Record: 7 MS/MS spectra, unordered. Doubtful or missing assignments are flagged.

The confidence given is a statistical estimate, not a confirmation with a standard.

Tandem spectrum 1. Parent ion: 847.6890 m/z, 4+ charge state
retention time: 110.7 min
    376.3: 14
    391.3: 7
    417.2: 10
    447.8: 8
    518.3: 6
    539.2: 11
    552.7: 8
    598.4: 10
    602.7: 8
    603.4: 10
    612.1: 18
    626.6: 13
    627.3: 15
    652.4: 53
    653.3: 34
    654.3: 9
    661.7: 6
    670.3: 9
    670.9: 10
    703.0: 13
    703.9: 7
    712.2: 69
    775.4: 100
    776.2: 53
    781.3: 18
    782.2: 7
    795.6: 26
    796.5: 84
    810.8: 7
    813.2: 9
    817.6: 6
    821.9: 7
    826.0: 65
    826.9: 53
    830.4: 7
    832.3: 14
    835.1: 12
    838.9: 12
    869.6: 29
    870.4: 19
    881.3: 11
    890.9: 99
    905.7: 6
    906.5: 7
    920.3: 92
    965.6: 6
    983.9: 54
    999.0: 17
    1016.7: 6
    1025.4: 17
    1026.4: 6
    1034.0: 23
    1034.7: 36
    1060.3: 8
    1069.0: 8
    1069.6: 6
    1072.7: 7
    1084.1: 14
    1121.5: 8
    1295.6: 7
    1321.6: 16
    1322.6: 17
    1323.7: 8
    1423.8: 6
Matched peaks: 376.3 is y1 +K(+229.16); 539.2 is y2 +Y; 781.3 is y4 +QN; 391.3 is y4²⁺; 447.8 is y5²⁺ +I; 598.4 is y8²⁺ +N(+0.98)GE; 670.3 is y10²⁺ +SG; 775.4 is y12²⁺ +PL; 826.0 is y13²⁺ +T; 890.9 is y14²⁺ +E; 983.9 is y15²⁺ +W; 1034.0 is y16²⁺ +T; 1121.5 is b9; 1321.6 is b11 +TV; 869.6 is b14²⁺ +TWE; 920.3 is b15²⁺ +T; 1069.0 is b18²⁺ +PLS; 1322.6 is y10-NH3; 782.2 is y4 iso1; 1323.7 is y10-NH3 iso1
Sequences that fit:
1) (+229.16)-AYATSPTSITVTWETPLSGN(+0.98)GEIQNYK(+229.16) (confidence 85%)
2) anything else (confidence 15%)
Share of listed intensity explained: 44%; Protein's organism: Mus musculus

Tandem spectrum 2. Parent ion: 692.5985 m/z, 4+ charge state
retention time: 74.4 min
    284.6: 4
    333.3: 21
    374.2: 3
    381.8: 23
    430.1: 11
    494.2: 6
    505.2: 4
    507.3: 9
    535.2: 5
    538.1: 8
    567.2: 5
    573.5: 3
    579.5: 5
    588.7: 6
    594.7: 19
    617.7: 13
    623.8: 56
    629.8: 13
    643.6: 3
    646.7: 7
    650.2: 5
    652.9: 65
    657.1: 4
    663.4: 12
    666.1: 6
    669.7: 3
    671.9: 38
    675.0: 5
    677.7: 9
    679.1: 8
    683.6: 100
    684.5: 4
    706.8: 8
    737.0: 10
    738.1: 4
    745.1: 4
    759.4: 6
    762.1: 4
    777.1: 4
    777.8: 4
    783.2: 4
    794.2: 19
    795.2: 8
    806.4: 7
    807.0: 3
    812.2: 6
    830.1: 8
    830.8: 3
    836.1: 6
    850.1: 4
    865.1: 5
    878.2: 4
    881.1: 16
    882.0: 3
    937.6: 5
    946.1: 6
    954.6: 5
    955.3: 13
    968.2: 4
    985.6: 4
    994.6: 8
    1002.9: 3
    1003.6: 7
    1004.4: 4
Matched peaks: 650.2 is y6; 737.0 is y7 +S; 794.2 is y8 +G; 881.1 is y9 +S; 968.2 is y10 +S; 683.6 is y14²⁺; 955.3 is y20²⁺; 374.2 is b2 +(+229.16)-SG; 762.1 is b6; 381.8 is b6²⁺; 430.1 is b7²⁺ +P; 507.3 is b9²⁺ +PG; 652.9 is b12²⁺ +PPP; 333.3 is b5²⁺ or y3; 738.1 is y7 iso1; 795.2 is y8 iso1; 882.0 is y9 iso1
Sequences that fit:
1) (+229.16)-SGPPPPPPGPPPPPISTSSGSDDSASR (confidence 90%)
Share of listed intensity explained: 47%; Protein's organism: Mus musculus

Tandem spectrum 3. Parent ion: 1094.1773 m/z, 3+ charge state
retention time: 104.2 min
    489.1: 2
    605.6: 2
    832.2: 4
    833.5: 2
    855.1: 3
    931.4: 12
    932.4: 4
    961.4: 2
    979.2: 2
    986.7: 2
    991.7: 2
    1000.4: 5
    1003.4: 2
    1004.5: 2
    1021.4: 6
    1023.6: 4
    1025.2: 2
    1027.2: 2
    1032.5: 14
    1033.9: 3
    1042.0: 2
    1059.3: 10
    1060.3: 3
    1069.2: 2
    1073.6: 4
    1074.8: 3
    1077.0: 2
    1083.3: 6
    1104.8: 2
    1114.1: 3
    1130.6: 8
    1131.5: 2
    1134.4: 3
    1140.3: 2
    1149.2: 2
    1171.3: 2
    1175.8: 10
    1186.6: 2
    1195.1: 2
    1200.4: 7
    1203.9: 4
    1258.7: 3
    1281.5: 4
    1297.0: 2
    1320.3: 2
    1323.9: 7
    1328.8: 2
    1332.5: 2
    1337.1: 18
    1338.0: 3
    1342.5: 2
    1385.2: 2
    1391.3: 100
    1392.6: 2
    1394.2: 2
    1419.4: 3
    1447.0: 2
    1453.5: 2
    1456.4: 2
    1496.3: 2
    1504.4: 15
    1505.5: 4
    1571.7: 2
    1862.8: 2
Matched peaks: 1021.4 is y8; 1134.4 is y9 +I; 1175.8 is y20²⁺; 832.2 is b6; 931.4 is b7 +V; 1200.4 is b10 +PGD; 1571.7 is b14; 1862.8 is b16 +YQ; 1130.6 is b19²⁺ +HFI; 1258.7 is b21²⁺ +QQ; 1504.4 is b25²⁺; 932.4 is b7 iso1
Sequences that fit:
1) (+229.16)-YD(-18.01)GATIVPGDQGADYQHFIQQC(+57.02)TDDVR (confidence 50%)
2) (+229.16)-YDGAT(-18.01)IVPGDQGADYQHFIQQC(+57.02)TDDVR (confidence 30%)
3) anything else (confidence 20%)
Same sequence; the site is what is uncertain.
Protein's organism: Mus musculus

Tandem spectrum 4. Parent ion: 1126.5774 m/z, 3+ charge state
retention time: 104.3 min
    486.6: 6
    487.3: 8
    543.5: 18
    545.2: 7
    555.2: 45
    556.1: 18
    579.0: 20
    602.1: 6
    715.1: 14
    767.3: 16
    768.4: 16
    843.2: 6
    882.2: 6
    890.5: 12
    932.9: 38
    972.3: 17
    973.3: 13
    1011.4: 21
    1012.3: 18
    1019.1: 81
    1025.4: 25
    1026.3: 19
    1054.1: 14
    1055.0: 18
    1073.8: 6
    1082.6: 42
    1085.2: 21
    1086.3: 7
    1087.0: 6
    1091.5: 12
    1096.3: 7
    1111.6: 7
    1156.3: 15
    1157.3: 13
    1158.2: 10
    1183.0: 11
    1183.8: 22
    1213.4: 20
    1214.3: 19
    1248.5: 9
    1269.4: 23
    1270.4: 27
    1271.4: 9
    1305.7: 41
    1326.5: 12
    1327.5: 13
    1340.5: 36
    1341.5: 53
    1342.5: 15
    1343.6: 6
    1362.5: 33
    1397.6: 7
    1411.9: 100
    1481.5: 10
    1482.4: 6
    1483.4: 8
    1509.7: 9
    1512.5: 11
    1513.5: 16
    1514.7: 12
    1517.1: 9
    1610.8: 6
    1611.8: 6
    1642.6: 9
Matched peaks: 555.2 is y5; 767.3 is y7 +LV; 1011.4 is y9 +ED; 1213.4 is y11 +SD; 1326.5 is y12 +L; 1512.5 is y13 +W; 1054.1 is y18²⁺; 1481.5 is y26²⁺; 1517.1 is y27²⁺ +A; 545.2 is b3 +(+229.16)-DAE; 602.1 is b4 +G; 715.1 is b5 +L; 1270.4 is b10; 1341.5 is b11 +A; 932.9 is b15²⁺; 1082.6 is b17²⁺ +WL; 1183.8 is b19²⁺ +SD; 1248.5 is b20²⁺ +E; 1305.7 is b21²⁺ +D; 1362.5 is b22²⁺ +L; 1411.9 is b23²⁺ +V; 1509.7 is b25²⁺ +PV; 556.1 is y5 iso1; 1214.3 is y11 iso1; 1271.4 is b10 iso1; 1342.5 is b11 iso1
Sequences that fit:
1) (+229.16)-DAEGLQ(+0.98)ELALAPC(+57.02)HEWLSDEDLVPVLAR via the M+1 peak (confidence 45%)
2) (+229.16)-DAEGLQELALAPC(+57.02)HEWLSDEDLVPVLAR via the M+2 peak (confidence 45%)
The extra dalton could be deamidation or an isotope peak.
Protein's organism: Mus musculus

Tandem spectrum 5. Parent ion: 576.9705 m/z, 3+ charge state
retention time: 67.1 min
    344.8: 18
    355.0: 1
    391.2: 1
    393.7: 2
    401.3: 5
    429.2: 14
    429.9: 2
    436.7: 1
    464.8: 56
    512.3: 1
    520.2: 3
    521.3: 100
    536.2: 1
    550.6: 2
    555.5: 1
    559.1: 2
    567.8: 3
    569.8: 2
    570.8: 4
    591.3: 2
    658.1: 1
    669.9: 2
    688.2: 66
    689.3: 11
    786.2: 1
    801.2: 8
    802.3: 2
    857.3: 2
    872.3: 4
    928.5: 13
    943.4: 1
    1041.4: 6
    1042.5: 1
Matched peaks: 520.2 is y4; 688.2 is y6 +PA; 344.8 is y6²⁺; 801.2 is y7 +L; 401.3 is y7²⁺; 872.3 is y8 +A; 943.4 is y9 +A; 429.2 is b6²⁺; 928.5 is b7 +A; 464.8 is b7²⁺; 1041.4 is b8 +L; 521.3 is b8²⁺; 569.8 is b9²⁺ +P; 570.8 is precursor-H2O³⁺; 689.3 is y6 iso1; 802.3 is y7 iso1; 1042.5 is b8 iso1
Sequences that fit:
1) (+229.16)-EGLEQAALPAEESR (confidence 99%)
Share of listed intensity explained: 93%; Protein's organism: Mus musculus

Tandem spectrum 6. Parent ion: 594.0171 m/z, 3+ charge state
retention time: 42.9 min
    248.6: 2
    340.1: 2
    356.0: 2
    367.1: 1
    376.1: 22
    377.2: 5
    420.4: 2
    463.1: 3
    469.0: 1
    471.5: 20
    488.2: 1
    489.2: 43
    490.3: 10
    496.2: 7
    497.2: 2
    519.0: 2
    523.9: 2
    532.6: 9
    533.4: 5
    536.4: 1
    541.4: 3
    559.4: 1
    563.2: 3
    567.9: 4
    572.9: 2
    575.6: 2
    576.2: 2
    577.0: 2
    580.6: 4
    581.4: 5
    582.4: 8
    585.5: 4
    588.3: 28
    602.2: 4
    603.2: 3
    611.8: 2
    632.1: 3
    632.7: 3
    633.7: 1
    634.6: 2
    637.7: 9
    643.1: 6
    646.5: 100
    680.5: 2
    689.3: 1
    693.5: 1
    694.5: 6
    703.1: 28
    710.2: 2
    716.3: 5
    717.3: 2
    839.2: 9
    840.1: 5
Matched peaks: 376.1 is y1 +K(+229.16); 489.2 is y2 +I; 716.3 is y4 +NL; 471.5 is y6²⁺ +PQ; 496.2 is b2 +(+229.16)-H(+15.99)L; 710.2 is b4 +VD; 532.6 is b7²⁺ +EPQ; 646.5 is b9²⁺ +NL; 703.1 is b10²⁺ +I; 637.7 is b9-NH3²⁺ or b9-H2O²⁺; 588.3 is precursor-H2O³⁺; 377.2 is y1 iso1; 490.3 is y2 iso1; 497.2 is b2 iso1; 717.3 is y4 iso1
Sequences that fit:
1) (+229.16)-H(+15.99)LVDEPQNLIK(+229.16) (confidence 70%)
2) anything else (confidence 30%)

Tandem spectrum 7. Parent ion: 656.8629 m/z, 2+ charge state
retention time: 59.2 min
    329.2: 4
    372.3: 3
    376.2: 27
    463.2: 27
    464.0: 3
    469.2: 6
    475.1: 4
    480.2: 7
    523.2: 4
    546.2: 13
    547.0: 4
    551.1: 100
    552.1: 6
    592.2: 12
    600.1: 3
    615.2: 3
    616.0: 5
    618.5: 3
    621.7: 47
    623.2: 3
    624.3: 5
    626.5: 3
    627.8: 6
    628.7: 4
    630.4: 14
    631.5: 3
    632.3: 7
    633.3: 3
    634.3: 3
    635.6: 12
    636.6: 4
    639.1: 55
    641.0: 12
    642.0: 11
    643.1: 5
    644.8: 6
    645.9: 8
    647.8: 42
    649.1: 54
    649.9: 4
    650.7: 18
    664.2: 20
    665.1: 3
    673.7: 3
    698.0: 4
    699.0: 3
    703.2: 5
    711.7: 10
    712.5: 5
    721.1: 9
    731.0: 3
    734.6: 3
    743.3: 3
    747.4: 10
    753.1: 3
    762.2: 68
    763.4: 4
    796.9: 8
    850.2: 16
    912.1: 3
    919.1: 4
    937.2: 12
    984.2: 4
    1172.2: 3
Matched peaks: 376.2 is y1 +K(+229.16); 463.2 is y2 +S; 592.2 is y3 +E; 649.1 is y4 +G; 762.2 is y5 +L; 329.2 is b1 +(+229.16)-V; 480.2 is b2 +C(+47.98); 551.1 is b3 +A; 664.2 is b4 +L; 721.1 is b5 +G; 850.2 is b6 +E; 937.2 is b7 +S; 703.2 is b5-H2O; 523.2 is a3; 647.8 is precursor-H2O²⁺; 464.0 is y2 iso1; 552.1 is b3 iso1; 665.1 is b4 iso1
Sequences that fit:
1) (+229.16)-VC(+47.98)ALGESK(+229.16) (confidence 90%)
Share of listed intensity explained: 55%; Protein's organism: Mus musculus

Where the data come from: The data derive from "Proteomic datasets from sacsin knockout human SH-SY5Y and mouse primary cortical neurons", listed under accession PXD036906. The analysed material came from Mus musculus. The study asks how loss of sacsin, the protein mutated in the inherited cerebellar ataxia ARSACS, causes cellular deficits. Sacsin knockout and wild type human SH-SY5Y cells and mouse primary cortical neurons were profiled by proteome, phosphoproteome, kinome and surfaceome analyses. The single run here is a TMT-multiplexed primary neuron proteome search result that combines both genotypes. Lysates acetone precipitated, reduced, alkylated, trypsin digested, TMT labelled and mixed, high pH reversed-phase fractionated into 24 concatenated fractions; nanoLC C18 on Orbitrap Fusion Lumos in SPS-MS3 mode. For digestion, trypsin was used. Frag. method: CID. Low-resolution MS/MS; allow 0.5 m/z on fragment masses.